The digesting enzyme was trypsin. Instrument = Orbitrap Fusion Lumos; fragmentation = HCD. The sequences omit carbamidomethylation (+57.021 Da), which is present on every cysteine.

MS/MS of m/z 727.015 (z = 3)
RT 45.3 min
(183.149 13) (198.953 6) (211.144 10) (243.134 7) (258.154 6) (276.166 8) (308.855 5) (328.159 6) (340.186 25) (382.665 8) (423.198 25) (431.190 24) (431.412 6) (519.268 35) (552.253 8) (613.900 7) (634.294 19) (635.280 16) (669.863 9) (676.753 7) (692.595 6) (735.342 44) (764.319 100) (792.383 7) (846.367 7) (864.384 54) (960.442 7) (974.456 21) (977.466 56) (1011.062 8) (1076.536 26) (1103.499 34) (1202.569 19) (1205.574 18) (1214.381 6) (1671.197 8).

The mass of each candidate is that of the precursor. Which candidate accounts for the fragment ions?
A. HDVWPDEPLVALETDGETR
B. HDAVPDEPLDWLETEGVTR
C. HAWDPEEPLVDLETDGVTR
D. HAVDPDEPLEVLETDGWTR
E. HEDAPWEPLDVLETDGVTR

Answer: D

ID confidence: firm
Peak assignments: 764.32 [b7], 977.47 [y8], 864.38 [y7], 735.34 [y6], 519.27 [y4], 1103.50 [b10], 1076.54 [y9], 340.19 [internal-EPL], 423.20 [b4], 431.19 [b8^2+], 974.46 [b9], 1202.57 [b11], 634.29 [y5], 1205.57 [y10], 635.28 [b6], 183.15 [internal-PL-CO], 211.14 [internal-PL], 382.67 [b7^2+], 276.17 [y2], 552.25 [b10^2+], 960.44 [y8-NH3], 846.37 [y7-H2O], 243.13 [internal-LE], 258.15 [y2-H2O]